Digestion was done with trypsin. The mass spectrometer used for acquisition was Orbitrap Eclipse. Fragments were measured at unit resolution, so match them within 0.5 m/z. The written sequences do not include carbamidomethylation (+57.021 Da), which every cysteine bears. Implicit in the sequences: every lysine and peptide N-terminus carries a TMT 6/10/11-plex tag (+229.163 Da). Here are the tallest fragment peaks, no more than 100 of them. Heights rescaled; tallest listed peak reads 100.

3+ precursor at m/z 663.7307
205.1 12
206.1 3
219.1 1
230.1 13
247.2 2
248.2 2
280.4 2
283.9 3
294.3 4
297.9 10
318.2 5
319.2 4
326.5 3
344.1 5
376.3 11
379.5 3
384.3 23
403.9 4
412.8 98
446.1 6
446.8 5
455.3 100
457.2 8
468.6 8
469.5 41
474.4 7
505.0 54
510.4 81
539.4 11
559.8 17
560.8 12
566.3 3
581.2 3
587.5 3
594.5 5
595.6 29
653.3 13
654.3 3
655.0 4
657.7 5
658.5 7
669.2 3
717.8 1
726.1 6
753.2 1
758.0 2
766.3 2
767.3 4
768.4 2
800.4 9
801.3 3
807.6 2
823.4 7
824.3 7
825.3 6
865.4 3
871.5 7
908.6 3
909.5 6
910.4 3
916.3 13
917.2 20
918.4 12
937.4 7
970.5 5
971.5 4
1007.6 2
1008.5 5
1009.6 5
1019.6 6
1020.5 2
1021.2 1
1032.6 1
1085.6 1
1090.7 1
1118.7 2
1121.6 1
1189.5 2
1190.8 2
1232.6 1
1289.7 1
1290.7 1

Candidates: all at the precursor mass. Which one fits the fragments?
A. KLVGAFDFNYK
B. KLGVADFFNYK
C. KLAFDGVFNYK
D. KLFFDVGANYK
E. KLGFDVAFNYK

E, peptide KLGFDVAFNYK.

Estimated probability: 99%
Assignments:
- y1, 376.3
- y2, 539.4
- y3, 653.3
- y4, 800.4
- y5, 871.5
- y6, 970.5
- y7, 1085.6
- y9, 1289.7
- b1, 587.5
- b1²⁺, 294.3
- b5, 1019.6
- b5²⁺, 510.4
- b6, 1118.7
- b6²⁺, 559.8
- b7²⁺, 595.6
- b9²⁺, 726.1
- b10²⁺, 807.6
- y3 13C, 654.3
- y4 13C, 801.3
- b5 13C, 1020.5